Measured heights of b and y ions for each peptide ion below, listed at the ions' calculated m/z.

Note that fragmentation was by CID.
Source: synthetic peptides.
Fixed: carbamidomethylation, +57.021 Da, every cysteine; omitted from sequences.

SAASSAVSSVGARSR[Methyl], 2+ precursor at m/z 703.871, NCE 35
{230.114, 230} <b3>
{276.167, 240} <y2>
{317.146, 290} <b4>
{373.717, 170} <y7++>
{404.178, 320} <b5>
{417.233, 480} <y8++>
{432.268, 210} <y3>
{466.767, 410} <y9++>
{475.215, 410} <b6>
{502.286, 480} <y10++>
{503.305, 509} <y4>
{545.802, 400} <y11++>
{560.326, 769} <y5>
{566.291, 70} <b13++>
{574.283, 420} <b7>
{589.318, 999} <y12++>
{609.807, 80} <b14++>
{624.836, 849} <y13++>
{659.395, 629} <y6>
{660.355, 839} <y14++>
{661.315, 260} <b8>
{746.427, 400} <y7>
{748.347, 80} <b9>
{833.459, 729} <y8>
{847.416, 180} <b10>
{904.437, 70} <b11>
{932.527, 330} <y9>
{975.474, 70} <b12>
{1003.564, 150} <y10>
{1090.596, 240} <y11>
{1131.575, 200} <b13>
{1177.628, 90} <y12>
{1218.607, 420} <b14>
{1248.666, 30} <y13>

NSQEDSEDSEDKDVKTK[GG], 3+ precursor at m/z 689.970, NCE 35
{202.082, 30} <b2>
{295.187, 30} <y4++>
{330.141, 70} <b3>
{416.748, 50} <y6++>
{459.183, 70} <b4>
{474.261, 70} <y7++>
{490.298, 50} <y3>
{538.783, 40} <y8++>
{574.210, 50} <b5>
{582.299, 200} <y9++>
{589.367, 50} <y4>
{639.812, 220} <y10++>
{661.242, 30} <b6>
{704.394, 140} <y5>
{740.271, 10} <b13++>
{747.850, 420} <y12++>
{789.806, 20} <b14++>
{805.363, 559} <y13++>
{832.489, 20} <y6>
{869.884, 999} <y14++>
{904.377, 10} <b16++>
{905.312, 30} <b8>
{933.914, 210} <y15++>
{947.516, 10} <y7>
{977.430, 110} <y16++>
{1163.590, 10} <y9>

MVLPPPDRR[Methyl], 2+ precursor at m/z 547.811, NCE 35
{189.135, 150} <y1>
{231.116, 130} <b2>
{279.161, 50} <y4++>
{327.688, 210} <y5++>
{344.200, 50} <b3>
{345.236, 420} <y2>
{376.214, 999} <y6++>
{432.756, 360} <y7++>
{441.253, 70} <b4>
{453.747, 30} <b8++>
{460.263, 40} <y3>
{482.290, 60} <y8++>
{538.306, 999} <b5>
{557.315, 30} <y4>
{635.359, 20} <b6>
{654.368, 80} <y5>
{750.385, 90} <b7>
{751.421, 200} <y6>
{864.505, 20} <y7>
{906.487, 30} <b8>

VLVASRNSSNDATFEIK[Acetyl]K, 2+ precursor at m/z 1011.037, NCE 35
{317.218, 160} <y2>
{383.265, 30} <b4>
{430.302, 170} <y3>
{470.297, 20} <b5>
{554.288, 10} <y9++>
{559.345, 100} <y4>
{607.810, 10} <b12++>
{626.398, 90} <b6>
{641.320, 20} <y11++>
{658.334, 20} <b13++>
{698.341, 10} <y12++>
{706.413, 190} <y5>
{731.868, 60} <b14++>
{740.441, 80} <b7>
{776.392, 20} <y13++>
{796.389, 50} <b15++>
{807.461, 180} <y6>
{819.908, 50} <y14++>
{827.473, 120} <b8>
{852.931, 20} <b16++>
{855.426, 130} <y15++>
{878.498, 719} <y7>
{904.961, 90} <y16++>
{914.505, 100} <b9>
{937.984, 60} <b17++>
{961.503, 50} <y17++>
{993.525, 609} <y8>
{1028.548, 130} <b10>
{1107.568, 50} <y9>
{1143.575, 999} <b11>
{1194.600, 80} <y10>
{1214.612, 290} <b12>
{1281.632, 70} <y11>
{1315.660, 330} <b13>
{1395.675, 90} <y12>
{1462.729, 300} <b14>
{1591.771, 569} <b15>
{1638.808, 30} <y14>
{1704.855, 539} <b16>
{1874.961, 100} <b17>

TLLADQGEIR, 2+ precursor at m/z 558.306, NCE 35
{175.119, 30} <y1>
{215.139, 320} <b2>
{288.203, 110} <y2>
{328.223, 230} <b3>
{399.260, 120} <b4>
{417.246, 40} <y3>
{451.241, 859} <y8++>
{474.267, 190} <y4>
{507.783, 40} <y9++>
{514.287, 110} <b5>
{602.326, 180} <y5>
{642.346, 70} <b6>
{699.367, 20} <b7>
{717.353, 509} <y6>
{788.390, 809} <y7>
{828.410, 80} <b8>
{901.474, 999} <y8>
{941.494, 70} <b9>

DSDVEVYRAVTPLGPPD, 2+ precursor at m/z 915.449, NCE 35
{328.150, 130} <y3>
{385.172, 110} <y4>
{546.204, 20} <b5>
{595.309, 759} <y6>
{645.273, 30} <b6>
{666.825, 120} <b12++>
{696.356, 939} <y7>
{751.878, 20} <b14++>
{795.425, 40} <y8>
{800.404, 50} <b15++>
{808.336, 40} <b7>
{814.420, 20} <y15++>
{848.931, 20} <b16++>
{857.936, 30} <y16++>
{866.462, 80} <y9>
{964.437, 80} <b8>
{1022.563, 80} <y10>
{1035.474, 60} <b9>
{1134.543, 999} <b10>
{1185.626, 70} <y11>
{1235.590, 809} <b11>
{1284.695, 20} <y12>
{1413.737, 20} <y13>
{1445.727, 100} <b13>
{1502.749, 100} <b14>

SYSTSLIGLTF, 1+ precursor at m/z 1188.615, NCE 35
{437.239, 55} <y4>
{439.182, 41} <b4>
{550.324, 192} <y5>
{639.298, 137} <b6>
{663.408, 82} <y6>
{750.440, 68} <y7>
{752.383, 383} <b7>
{809.404, 246} <b8>
{851.487, 82} <y8>
{922.488, 890} <b9>
{938.519, 82} <y9>
{1023.536, 999} <b10>

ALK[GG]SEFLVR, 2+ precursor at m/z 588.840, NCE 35
{175.119, 30} <y1>
{274.187, 70} <y2>
{387.271, 80} <y3>
{427.266, 480} <b3>
{496.780, 999} <y7++>
{514.298, 50} <b4>
{534.340, 90} <y4>
{553.322, 60} <y8++>
{643.341, 40} <b5>
{663.382, 100} <y5>
{750.414, 659} <y6>
{790.409, 40} <b6>
{903.493, 50} <b7>
{992.552, 110} <y7>
{1002.562, 130} <b8>

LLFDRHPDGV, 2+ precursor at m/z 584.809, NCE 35
{227.175, 140} <b2>
{290.135, 20} <y3>
{323.190, 60} <b5++>
{340.677, 20} <y6++>
{374.244, 20} <b3>
{387.187, 559} <y4>
{391.719, 30} <b6++>
{398.191, 10} <y7++>
{440.245, 40} <b7++>
{471.725, 729} <y8++>
{489.271, 140} <b4>
{497.759, 929} <b8++>
{524.246, 40} <y5>
{526.270, 360} <b9++>
{528.267, 320} <y9++>
{645.372, 160} <b5>
{680.347, 320} <y6>
{782.431, 999} <b6>
{795.374, 210} <y7>
{942.443, 599} <y8>
{1055.527, 20} <y9>

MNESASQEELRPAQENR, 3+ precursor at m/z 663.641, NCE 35
{246.091, 90} <b2>
{289.162, 20} <y2>
{357.680, 30} <y6++>
{375.133, 80} <b3>
{435.731, 70} <y7++>
{462.165, 30} <b4>
{492.273, 50} <y8++>
{533.202, 60} <b5>
{556.794, 50} <y9++>
{620.234, 80} <b6>
{621.315, 110} <y10++>
{638.285, 80} <b11++>
{685.345, 100} <y11++>
{714.353, 100} <y6>
{728.861, 639} <y12++>
{764.379, 509} <y13++>
{807.895, 789} <y14++>
{850.881, 20} <b15++>
{872.416, 999} <y15++>
{929.438, 270} <y16++>